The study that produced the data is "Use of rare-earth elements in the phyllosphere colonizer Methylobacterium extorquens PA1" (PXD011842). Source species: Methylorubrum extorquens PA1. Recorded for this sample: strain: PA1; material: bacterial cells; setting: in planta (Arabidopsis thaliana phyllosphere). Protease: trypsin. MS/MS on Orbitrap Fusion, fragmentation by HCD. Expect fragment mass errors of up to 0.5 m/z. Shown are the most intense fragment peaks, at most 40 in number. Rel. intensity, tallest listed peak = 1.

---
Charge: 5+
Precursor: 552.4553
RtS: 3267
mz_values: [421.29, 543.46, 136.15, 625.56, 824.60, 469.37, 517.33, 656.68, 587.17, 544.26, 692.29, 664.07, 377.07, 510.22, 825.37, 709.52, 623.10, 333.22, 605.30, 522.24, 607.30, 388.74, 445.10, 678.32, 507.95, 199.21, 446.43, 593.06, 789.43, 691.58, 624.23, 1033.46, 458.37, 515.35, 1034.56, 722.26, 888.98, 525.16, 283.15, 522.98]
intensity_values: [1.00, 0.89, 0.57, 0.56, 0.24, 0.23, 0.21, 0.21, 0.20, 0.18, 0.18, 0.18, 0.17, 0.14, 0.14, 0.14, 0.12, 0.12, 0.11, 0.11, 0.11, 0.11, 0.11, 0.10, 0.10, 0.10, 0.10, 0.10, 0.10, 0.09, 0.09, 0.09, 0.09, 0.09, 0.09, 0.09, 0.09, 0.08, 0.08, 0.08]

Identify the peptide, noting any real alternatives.
TC(+57.02)DFVVYPEAGHAFHADYRPSYR
Confidence in the match: almost certain

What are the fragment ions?
y4 522.24, y5 +R 678.32, y6++ +Y 421.29, y11++ 692.29, y14++ +AGH 824.60, y15++ +E 888.98, y15+++ 593.06, y16+++ +P 625.56, b3 +TC(+57.02)D 377.07, b5 +FV 623.10, b6 +V 722.26, b5-H2O 605.30, imm(Y) 136.15

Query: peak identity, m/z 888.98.
It is y15++ at m/z 888.98: the last 15 residues (EAGHAFHADYRPSYR), charge 2+.

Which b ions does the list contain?
b3, b5 and b6.

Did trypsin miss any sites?
Zero missed sites.